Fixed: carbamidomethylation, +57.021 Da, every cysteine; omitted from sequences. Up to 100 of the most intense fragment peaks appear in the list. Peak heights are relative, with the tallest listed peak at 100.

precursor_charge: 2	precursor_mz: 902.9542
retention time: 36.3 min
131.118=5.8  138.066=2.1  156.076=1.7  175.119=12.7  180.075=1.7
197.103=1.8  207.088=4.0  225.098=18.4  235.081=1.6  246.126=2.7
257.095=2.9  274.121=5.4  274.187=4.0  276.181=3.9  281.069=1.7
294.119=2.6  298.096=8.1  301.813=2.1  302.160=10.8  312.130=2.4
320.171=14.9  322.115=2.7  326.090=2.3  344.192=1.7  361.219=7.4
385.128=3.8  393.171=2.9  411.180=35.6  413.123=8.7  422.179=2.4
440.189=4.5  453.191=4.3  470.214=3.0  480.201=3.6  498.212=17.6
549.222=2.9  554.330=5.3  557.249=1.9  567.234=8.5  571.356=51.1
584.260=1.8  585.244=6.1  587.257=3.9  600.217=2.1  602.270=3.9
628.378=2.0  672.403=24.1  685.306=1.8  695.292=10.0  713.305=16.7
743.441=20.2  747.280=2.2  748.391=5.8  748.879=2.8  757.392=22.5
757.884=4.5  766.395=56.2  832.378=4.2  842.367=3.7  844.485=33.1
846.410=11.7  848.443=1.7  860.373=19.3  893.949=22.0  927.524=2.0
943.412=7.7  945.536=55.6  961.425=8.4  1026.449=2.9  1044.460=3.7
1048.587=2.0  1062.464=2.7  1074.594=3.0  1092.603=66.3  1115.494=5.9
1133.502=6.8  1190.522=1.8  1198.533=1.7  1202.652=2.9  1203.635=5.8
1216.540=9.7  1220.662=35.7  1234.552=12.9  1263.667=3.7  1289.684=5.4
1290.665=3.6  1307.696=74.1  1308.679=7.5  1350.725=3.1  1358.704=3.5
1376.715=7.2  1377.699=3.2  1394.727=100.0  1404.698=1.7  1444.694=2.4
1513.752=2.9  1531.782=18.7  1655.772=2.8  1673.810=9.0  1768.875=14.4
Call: LCHSSQFTTATPLSVR 0.99
Modified residues: only the fixed ones
Formula: C77H125N23O25S
Theoretical neutral mass: 1803.8938 Da
Error: +0.0 ppm
Share of listed intensity explained: 86%
Source protein: FAD/NAD(P)-binding domain-containing protein (SMACR_05687, A0A8S8ZW16)
Position in protein: 397-412
Species: Sordaria macrospora
Residues whose order the peaks leave open: P12-L13
Fragment ions:
175.119,y1
274.187,y2
361.219,y3
571.356,y5
672.403,y6
743.441,y7
844.485,y8
945.536,y9
1092.603,y10
1220.662,y11
1307.696,y12
1394.727,y13
1531.782,y14
766.395,y14^2
846.410,y15^2
274.121,b2
411.180,b3
498.212,b4
585.244,b5
713.305,b6
860.373,b7
961.425,b8
1062.464,b9
1133.502,b10
1234.552,b11
1444.694,b13
344.192,y3-NH3
554.330,y5-NH3
927.524,y9-H2O
1074.594,y10-H2O
1202.652,y11-H2O
1203.635,y11-NH3
1289.684,y12-H2O
1290.665,y12-NH3
1376.715,y13-H2O
1377.699,y13-NH3
757.392,y14-H2O^2
757.884,y14-NH3^2
1673.810,y15-H2O
393.171,b3-H2O
480.201,b4-H2O
567.234,b5-H2O
695.292,b6-H2O
842.367,b7-H2O
943.412,b8-H2O
1044.460,b9-H2O
1115.494,b10-H2O
1216.540,b11-H2O
246.126,a2
470.214,a4
557.249,a5
685.306,a6
832.378,a7
893.949,parent-H2O^2
197.103,internal-HS-CO
207.088,internal-HS-H2O
225.098,internal-HS
294.119,internal-HSS-H2O
298.096,internal-CH
312.130,internal-HSS
385.128,internal-CHS
440.189,internal-HSSQ

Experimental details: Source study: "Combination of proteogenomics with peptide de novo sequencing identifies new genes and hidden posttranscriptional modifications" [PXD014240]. Organism: Sordaria macrospora. Enzyme used for proteolysis: trypsin.